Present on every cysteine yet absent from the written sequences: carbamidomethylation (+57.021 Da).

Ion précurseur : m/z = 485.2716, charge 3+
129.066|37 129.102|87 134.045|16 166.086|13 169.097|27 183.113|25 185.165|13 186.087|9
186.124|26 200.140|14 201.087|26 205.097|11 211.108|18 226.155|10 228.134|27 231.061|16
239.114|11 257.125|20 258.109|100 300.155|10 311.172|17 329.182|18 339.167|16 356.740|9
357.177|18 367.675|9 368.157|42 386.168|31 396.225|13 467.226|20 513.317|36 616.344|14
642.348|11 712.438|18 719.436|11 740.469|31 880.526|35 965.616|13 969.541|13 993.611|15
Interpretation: AKGDLKVPAINVND 0.90
Intensity explained: 18%
Cleavages seen: 6 of 13
From protein: Adenosylhomocysteinase (ahcy-1, P27604)
Organism: Caenorhabditis elegans
Termini: one end was not made by the enzyme
Order not shown by the fragments: A1-K2, G3-L5, K6-V7, P8-A9, N11-N13
Fragment assignments: 880.526 [b9], 183.113 [b2-17], 712.438 [b7], 134.045 [y1], 231.061 [y2-17], 993.611 [b10], 200.140 [b2], 965.616 [a10], 969.541 [y9]

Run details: This one is from Caenorhabditis elegans. Sample conditions: strain: syp-4::ha(ie29); gfp::cosa-1(meIs8); genotype: HA-tagged SYP-4, GFP-tagged COSA-1; material: meiotic nuclei from germline; time: young adult (48 hours after L1); medium: peptone-enriched nematode growth medium with E. coli OP50; treatment: bait: anti-HA antibody (SYP-4::HA); extract: anti-HA immunoprecipitation, in-gel digestion. Cleavage enzyme: chymotrypsin.